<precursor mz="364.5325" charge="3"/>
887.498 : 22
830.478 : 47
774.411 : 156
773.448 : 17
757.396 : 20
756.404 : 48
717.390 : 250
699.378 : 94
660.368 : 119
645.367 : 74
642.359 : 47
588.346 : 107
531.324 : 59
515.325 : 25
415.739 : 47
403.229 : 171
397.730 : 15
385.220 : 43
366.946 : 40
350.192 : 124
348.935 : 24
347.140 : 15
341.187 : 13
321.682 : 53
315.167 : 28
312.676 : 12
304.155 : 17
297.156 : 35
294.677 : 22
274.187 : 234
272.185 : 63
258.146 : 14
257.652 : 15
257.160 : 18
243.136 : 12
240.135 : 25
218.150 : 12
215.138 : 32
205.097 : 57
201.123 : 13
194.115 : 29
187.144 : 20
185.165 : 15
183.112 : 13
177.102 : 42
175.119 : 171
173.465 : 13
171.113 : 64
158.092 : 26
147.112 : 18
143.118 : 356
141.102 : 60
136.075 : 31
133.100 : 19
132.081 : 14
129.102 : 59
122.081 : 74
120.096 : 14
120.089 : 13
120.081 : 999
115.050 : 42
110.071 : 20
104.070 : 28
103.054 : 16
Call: FGIEK[GG]EVR
Reliability: very strong, 99%
Elemental formula: C48H78N14O15 | Calculated mass: 1090.5771 Da | Cleavages seen: 6 of 7 | Protein match: Hepatocyte growth factor-regulated tyrosine kinase substrate (Hgs, Q99LI8) | Precursor neutral mass: 1090.576 Da
Assigned peaks:
- 120.081: imm. F
- 143.118: internal GI-CO
- 158.092: y1-NH3
- 171.113: internal GI
- 175.119: y1
- 177.102: a2
- 205.097: b2
- 215.138: internal IE-CO
- 243.136: internal IE
- 257.160: y2-NH3
- 274.187: y2
- 385.220: y3-H2O
- 403.229: y3
- 645.367: y4
- 756.404: y5-H2O
- 774.411: y5
- 887.498: y6

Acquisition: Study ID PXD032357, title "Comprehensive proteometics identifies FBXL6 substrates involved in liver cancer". Biological source: Mus musculus. Tissue ground in liquid nitrogen, lysed in 8 M urea with protease inhibitors and sonicated; proteins digested and ubiquitinated peptides enriched for label-free quantitative ubiquitomics on an Orbitrap Fusion. Conditions of this sample: material: liver tissue; health: tumour-adjacent tissue. Peptides were generated by digestion with trypsin. Acquisition: HCD on Orbitrap Fusion.